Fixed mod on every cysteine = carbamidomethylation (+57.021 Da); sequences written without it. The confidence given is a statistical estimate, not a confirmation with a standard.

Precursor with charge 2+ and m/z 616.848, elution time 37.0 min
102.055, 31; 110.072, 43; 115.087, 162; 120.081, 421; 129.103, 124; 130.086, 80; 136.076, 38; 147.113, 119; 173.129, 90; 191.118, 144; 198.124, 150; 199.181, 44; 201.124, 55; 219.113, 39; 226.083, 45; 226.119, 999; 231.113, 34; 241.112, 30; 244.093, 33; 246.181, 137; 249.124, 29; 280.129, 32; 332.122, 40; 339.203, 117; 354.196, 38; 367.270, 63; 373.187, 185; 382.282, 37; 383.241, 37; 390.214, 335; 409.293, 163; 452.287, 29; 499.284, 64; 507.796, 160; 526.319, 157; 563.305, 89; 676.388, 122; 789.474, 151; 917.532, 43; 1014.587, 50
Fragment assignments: 102.055 imm(E); 120.081 imm(F); 129.103 y1-H2O; 130.086 y1-NH3; 147.113 y1; 191.118 a2; 219.113 b2; 246.181 y2; 339.203 internal PQI; 452.287 internal PQIL; 499.284 y9-NH3²⁺; 507.796 y9²⁺; 563.305 y5; 676.388 y6; 789.474 y7; 917.532 y8; 1014.587 y9
What it could be:
1. FAPQILSTEVK [firm]
Modifications: none; Bond coverage: 7 of 10; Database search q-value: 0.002; Neutral mass: 1231.681 Da; Peptide ends: one end was not made by the enzyme; Residues the ladder does not order: F1-A2, S7-E9

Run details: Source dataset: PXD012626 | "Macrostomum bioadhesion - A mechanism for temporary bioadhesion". Organism: Macrostomum lignano. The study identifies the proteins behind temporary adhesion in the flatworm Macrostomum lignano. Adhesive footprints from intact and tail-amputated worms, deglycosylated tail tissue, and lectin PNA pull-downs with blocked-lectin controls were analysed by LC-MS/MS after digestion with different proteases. For digestion, trypsin was used. Run on Q Exactive, fragmented with HCD.